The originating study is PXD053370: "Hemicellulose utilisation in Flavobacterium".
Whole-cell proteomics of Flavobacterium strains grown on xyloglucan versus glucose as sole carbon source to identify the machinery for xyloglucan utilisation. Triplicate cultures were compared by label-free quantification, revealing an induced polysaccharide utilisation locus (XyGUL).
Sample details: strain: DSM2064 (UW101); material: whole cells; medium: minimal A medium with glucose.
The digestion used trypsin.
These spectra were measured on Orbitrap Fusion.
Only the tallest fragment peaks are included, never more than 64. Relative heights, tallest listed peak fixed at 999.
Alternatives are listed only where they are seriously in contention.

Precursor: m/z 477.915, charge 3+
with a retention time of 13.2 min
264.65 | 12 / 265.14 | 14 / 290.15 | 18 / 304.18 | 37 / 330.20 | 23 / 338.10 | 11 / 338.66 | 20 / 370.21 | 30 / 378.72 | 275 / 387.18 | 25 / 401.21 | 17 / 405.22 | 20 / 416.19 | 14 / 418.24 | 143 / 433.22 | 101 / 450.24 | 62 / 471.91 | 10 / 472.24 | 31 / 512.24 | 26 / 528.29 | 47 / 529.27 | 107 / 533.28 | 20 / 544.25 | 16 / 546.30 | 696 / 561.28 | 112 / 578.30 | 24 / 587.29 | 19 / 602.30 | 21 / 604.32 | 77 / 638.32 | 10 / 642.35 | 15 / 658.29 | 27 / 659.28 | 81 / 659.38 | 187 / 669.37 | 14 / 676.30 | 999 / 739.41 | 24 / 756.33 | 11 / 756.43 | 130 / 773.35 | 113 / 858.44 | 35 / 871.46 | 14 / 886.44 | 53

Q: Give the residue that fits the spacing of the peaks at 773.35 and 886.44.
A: The spacing comes out at 113.09. That corresponds to leucine or isoleucine (L/I), residue mass 113.08.

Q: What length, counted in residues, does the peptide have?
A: Residues: 11.

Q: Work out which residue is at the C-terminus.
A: R (arginine).

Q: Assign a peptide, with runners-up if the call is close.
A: RFEQDPIQKDR
ID confidence: firm
Not ruled out: -

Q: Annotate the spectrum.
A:
290.15  y2
418.24  y3
546.30  y4
659.38  y5
330.20  y5^2
756.43  y6
378.72  y6^2
871.46  y7
638.32  y10^2
304.18  b2
433.22  b3
561.28  b4
676.30  b5
338.66  b5^2
773.35  b6
387.18  b6^2
886.44  b7
401.21  y3-NH3
528.29  y4-H2O
529.27  y4-NH3
265.14  y4-NH3^2
642.35  y5-NH3
739.41  y6-NH3
370.21  y6-NH3^2
416.19  b3-NH3
544.25  b4-NH3
658.29  b5-H2O
659.28  b5-NH3
756.33  b6-NH3
405.22  a3
533.28  a4
858.44  a7
471.91  precursor-H2O^3
472.24  precursor-NH3^3

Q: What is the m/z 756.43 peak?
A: m/z 756.43, ion y6, the last 6 residues (PIQKDR), charge 1+.

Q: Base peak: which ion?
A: At m/z 676.30 the ion is b5, which denotes the first 5 residues (RFEQD), charge 1+.

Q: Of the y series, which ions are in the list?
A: y2, y3, y4, y5, y6, y7 and y10.

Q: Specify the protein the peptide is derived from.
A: Type VI secretion system contractile sheath protein TssC (BWK62_03160, A0A246GDC0, Flavobacterium columnare), residues 406 to 416; the same sequence is also encoded elsewhere (other genes: 5).